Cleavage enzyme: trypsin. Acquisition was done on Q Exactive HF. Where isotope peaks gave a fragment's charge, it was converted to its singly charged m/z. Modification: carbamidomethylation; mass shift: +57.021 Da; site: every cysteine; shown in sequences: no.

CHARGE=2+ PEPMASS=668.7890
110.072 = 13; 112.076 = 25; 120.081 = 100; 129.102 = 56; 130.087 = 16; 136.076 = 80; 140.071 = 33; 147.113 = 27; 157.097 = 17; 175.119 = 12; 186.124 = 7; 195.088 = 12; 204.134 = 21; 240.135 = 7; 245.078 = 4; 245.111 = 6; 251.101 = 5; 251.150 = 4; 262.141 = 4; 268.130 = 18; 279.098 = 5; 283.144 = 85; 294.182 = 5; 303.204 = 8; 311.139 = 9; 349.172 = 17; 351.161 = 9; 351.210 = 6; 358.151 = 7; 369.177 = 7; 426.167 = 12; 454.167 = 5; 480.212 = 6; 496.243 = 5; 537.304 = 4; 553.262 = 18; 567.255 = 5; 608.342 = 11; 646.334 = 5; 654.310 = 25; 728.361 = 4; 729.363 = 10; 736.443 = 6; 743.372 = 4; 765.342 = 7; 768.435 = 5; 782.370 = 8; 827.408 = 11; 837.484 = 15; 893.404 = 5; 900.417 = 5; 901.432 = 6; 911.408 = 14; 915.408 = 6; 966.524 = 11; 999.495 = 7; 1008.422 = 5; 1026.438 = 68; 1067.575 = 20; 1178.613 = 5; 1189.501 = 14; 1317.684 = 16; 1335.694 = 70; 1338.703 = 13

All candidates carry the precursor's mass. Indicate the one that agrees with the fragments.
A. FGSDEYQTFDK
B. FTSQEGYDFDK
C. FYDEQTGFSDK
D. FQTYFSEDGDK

C. Series b and y, matched ions: 3 for A, 3 for B, 12 for C and 3 for D.

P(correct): 99%
Peak annotations: y1 = 147.113, y2 = 262.141, y3 = 349.172, y4 = 496.243, y5 = 553.262, y6 = 654.310, y7 = 782.370, y8 = 911.408, y9 = 1026.438, y10 = 1189.501, b2 = 311.139, b3 = 426.167, y1-H2O = 129.102, y1-NH3 = 130.087, y2-NH3 = 245.111, y5-H2O++ = 268.130, y7-NH3 = 765.342, y8-H2O = 893.404, y9-H2O = 1008.422, a2 = 283.144, internal DE = 245.078, internal YD-CO = 251.101, internal YD = 279.098, imm(F) = 120.081, imm(Y) = 136.076